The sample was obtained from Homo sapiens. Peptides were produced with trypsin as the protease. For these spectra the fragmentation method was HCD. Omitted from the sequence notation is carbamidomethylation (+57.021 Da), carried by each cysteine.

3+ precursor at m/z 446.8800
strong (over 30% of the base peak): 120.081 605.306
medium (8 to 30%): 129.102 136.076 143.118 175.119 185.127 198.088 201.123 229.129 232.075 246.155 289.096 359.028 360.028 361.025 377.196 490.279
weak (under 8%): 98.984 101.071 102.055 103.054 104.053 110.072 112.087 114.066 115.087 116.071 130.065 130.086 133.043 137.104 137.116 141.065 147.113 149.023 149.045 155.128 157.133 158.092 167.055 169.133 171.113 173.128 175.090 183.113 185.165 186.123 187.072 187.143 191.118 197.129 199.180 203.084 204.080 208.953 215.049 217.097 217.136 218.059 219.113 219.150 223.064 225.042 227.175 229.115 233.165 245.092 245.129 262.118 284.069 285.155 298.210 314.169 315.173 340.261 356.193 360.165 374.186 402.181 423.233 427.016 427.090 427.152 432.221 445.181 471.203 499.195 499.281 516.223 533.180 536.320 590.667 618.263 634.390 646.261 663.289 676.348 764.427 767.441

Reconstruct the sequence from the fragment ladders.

From precursor m/z 446.8800 and charge 3+, the neutral mass comes to 1337.618 Da.

The y series is read from the C-terminus and starts from water plus a proton (19.018):
y1 175.119: +156.101 = R
y2 246.155: +71.036 = A
y3 377.196: +131.041 = M
y4 490.279: +113.083 = L/I
y5 605.306: +115.027 = D
y6 676.348: +71.042 = A
How far from the last y ion to MH+? 662.28 = a gap, left open

From a start of one proton (1.007), the b ions read from the N-terminal end:
b2 232.075: +231.068 = a mass that would fit A + C(+57.02)
b3 289.096: +57.021 = G
b4 402.181: +113.085 = L/I
b5 516.223: +114.042 = N
b6 663.289: +147.066 = F

These steps get as far as (231.068 Da)GLNFADLMAR, leaving the gaps open. Any L could be I.

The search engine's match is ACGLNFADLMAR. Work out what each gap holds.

231.068: AC(cam), 231.068 by calculation
Calculated mass 1337.622 Da; observed 1337.618 Da.

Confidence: 99%
What each peak is:
- imm(M), 104.053
- imm(R-NH3), 112.087
- imm(F), 120.081
- imm(C(cam)), 133.043
- int(GL-CO), 143.118
- y1-NH3, 158.092
- int(GL), 171.113
- int(MA-CO), 175.090
- y1, 175.119
- int(AD), 187.072
- int(FA-CO), 191.118
- int(MA), 203.084
- a2, 204.080
- int(LM-CO), 217.136
- int(CG), 218.059
- int(FA), 219.113
- y2-NH3, 229.129
- b2, 232.075
- int(LM), 245.129
- y2, 246.155
- int(NF), 262.118
- int(GLN), 285.155
- b3, 289.096
- y3-NH3, 360.165
- a4, 374.186
- y3, 377.196
- b4, 402.181
- int(GLNF), 432.221
- y4, 490.279
- b5-NH3, 499.195
- b5, 516.223
- y5, 605.306
- b6-NH3, 646.261
- b6, 663.289
- y6, 676.348